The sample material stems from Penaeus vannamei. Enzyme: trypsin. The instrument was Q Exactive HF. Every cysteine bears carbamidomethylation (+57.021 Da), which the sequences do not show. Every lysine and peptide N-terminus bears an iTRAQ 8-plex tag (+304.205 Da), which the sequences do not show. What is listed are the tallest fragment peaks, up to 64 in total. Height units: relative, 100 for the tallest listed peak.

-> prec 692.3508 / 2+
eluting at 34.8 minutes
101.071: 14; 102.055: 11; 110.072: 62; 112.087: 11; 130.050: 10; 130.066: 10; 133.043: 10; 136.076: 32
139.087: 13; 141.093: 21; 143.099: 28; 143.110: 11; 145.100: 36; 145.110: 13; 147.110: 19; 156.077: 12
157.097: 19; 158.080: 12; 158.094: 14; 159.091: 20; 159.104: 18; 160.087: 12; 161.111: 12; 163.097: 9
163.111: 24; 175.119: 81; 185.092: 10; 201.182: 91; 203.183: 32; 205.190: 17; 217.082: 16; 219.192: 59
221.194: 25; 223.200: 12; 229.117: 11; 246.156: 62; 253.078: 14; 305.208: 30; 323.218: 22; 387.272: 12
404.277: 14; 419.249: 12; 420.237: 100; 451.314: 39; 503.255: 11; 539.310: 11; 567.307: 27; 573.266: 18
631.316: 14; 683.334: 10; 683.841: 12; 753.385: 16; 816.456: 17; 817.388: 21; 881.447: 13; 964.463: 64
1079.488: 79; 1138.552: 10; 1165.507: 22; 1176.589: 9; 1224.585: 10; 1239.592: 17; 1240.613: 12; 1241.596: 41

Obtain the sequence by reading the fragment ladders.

Taking the precursor at m/z 692.3508 with its charge of 2+, we get a neutral mass of 1382.687 Da.

We read the y series from the C-terminus, starting from water plus a proton (19.018):
y1 175.119: +156.101 = R
y2 246.156: +71.037 = A
y4 503.255: +257.099 = a gap, perhaps A + W, or C(+57.02) + P, or E + Q
y5 631.316: +128.061 = Q
y6 817.388: +186.072 = W
y7 964.463: +147.075 = F
Taking the last y ion from MH+ leaves 419.23 = D with the terminal +304.21

b-ion series, N-terminus onward, starting at 1.007 (a proton):
b1 420.237: +419.230 = D with the terminal +304.21
b2 567.307: +147.070 = F
b3 753.385: +186.078 = W
b4 881.447: +128.062 = Q
b6 1138.552: +257.105 = a gap, perhaps A + W, or E + Q
MH+ minus water minus the last b ion: 227.13 = a gap, perhaps A + R, or L/I + N, or Q + V

That gives DFWQ[gap 257.105]AR; these steps do not settle the rest.

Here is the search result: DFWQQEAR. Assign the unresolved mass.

QE accounts for the 257.105 gap (calc. 257.101).
Calculated mass 1382.689 Da; observed 1382.687 Da.

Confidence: secure
Fragment assignments:
175.119	y1
246.156	y2
503.255	y4
631.316	y5
817.388	y6
964.463	y7
420.237	b1
567.307	b2
753.385	b3
881.447	b4
1138.552	b6
158.094	y1-NH3
539.310	a2
683.841	p-NH3²⁺
101.071	imm. Q
102.055	imm. E
112.087	imm. R-NH3
159.091	imm. W